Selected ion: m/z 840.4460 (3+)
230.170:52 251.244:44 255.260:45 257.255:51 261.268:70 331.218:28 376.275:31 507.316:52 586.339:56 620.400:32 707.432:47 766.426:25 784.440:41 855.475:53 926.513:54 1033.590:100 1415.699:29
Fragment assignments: 1033.590 -> y(7), 586.339 -> b(4), 926.513 -> b(8), 855.475 -> b(7), 230.170 -> cleaved tag, 507.316 -> y(2), 707.432 -> y(4), 784.440 -> b(6), 620.400 -> y(3), 376.275 -> y(1), 1415.699 -> b(12), 331.218 -> b(1), 766.426 -> b(6)-18
Potential peptides: {"[+229.1629]-TPTGPTAAC[+57.0215]TLDAPTQSLMK[+229.1629]": "confident, 99%"}
Molecular formula: C102[13C]8H185N25[15N]2O35S2
Monoisotopic mass: 2518.3177 Da
Explained intensity: 74%
Bonds covered: 11 of 19
From protein: Poly [ADP-ribose] polymerase (MGAL_10B072802, A0A8B6CNC1)
Location: 169-188
Protein's organism: Mytilus galloprovincialis
Neutral mass: 2518.316 Da
Stretches of unproven order: P2-G4, P5-T6, C9-D12, P14-Q16

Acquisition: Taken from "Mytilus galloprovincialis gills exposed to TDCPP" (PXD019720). Sampled organism(s): Mytilus galloprovincialis. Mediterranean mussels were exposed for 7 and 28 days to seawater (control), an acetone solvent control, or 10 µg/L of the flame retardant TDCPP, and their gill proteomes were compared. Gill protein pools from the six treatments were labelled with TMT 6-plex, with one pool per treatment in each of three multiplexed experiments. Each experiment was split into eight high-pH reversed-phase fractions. Conditions of this sample: run type: fraction series; material: gills; mixed conditions: control, solvent control (acetone) and TDCPP 10 µg/L at 7 and 28 days; extract: high pH reversed-phase peptide fraction; fraction: fraction 6. The digesting enzyme was trypsin. The instrument in this experiment was LTQ Orbitrap Elite.